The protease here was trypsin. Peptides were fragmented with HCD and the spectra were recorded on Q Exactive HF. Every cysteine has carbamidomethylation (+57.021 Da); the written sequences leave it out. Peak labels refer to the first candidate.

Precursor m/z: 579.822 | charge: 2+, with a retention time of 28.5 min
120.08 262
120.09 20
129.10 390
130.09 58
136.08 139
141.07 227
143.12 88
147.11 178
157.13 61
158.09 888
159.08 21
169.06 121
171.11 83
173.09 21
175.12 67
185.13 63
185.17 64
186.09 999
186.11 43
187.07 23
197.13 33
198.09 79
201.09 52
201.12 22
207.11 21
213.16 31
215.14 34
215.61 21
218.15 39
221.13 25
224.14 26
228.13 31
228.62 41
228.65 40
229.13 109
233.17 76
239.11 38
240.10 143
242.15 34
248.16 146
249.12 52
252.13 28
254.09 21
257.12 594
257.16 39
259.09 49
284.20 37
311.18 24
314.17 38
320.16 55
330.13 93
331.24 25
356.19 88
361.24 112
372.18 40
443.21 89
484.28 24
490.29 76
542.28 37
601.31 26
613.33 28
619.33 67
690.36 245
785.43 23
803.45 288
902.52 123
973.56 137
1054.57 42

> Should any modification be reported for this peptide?
No.

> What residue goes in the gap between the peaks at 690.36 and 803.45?
With a residue mass of 113.08, leucine or isoleucine (L/I) matches the gap of 113.09.

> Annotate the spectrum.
[(147.11, "y1"), (248.16, "y2"), (361.24, "y3"), (490.29, "y4"), (619.33, "y5"), (690.36, "y6"), (803.45, "y7"), (902.52, "y8"), (973.56, "y9"), (186.09, "b2"), (257.12, "b3"), (356.19, "b4"), (129.10, "y1-18"), (130.09, "y1-17"), (601.31, "y5-18"), (785.43, "y7-18"), (169.06, "b2-17"), (239.11, "b3-18"), (240.10, "b3-17"), (158.09, "a2"), (229.13, "a3"), (143.12, "AV-28 internal"), (157.13, "LA-28 internal"), (171.11, "AV internal"), (173.09, "AE-28 internal"), (185.13, "LA internal"), (197.13, "LT-18 internal"), (201.09, "AE internal"), (215.14, "LT internal"), (242.15, "AAV internal"), (259.09, "EE internal"), (284.20, "AVL internal"), (314.17, "LAE internal"), (330.13, "AEE internal"), (372.18, "EEL internal"), (443.21, "LAEE internal")]

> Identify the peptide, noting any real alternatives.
{"NAAVLAEELTK": "99%"}

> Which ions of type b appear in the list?
b2, b3 and b4.

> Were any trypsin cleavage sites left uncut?
Count: 0.

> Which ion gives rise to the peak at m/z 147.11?
The ion at m/z 147.11 is y1, corresponding to the last residue (K), charge 1+.